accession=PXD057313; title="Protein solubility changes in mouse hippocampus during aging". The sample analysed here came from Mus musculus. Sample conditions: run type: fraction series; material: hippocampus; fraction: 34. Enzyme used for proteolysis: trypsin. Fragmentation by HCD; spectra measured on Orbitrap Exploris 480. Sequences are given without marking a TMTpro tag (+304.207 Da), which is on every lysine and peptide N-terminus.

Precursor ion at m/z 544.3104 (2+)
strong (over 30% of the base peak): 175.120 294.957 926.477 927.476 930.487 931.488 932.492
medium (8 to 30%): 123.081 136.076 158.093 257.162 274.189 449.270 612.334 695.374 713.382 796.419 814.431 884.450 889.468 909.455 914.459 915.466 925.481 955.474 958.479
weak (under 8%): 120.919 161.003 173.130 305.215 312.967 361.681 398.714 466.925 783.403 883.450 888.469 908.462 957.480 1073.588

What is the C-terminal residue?
Arginine, R.

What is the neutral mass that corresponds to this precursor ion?
First m/z − 1.00728, then × 2: 1086.606 Da.

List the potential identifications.
GSYTTVR - near certain, 98%

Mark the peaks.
{"immonium Y": 136.076, "y1-NH3": 158.093, "y1": 175.120, "y2-NH3": 257.162, "y2": 274.189, "intact tag": 305.215, "b2": 449.270, "b3": 612.334, "b4-H2O": 695.374, "b4": 713.382, "b5-H2O": 796.419, "b5": 814.431}

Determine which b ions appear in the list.
b2, b3, b4 and b5.

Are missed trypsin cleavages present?
No missed sites.

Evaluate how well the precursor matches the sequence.
Calculated m/z: 544.3070; error: +6.3 ppm.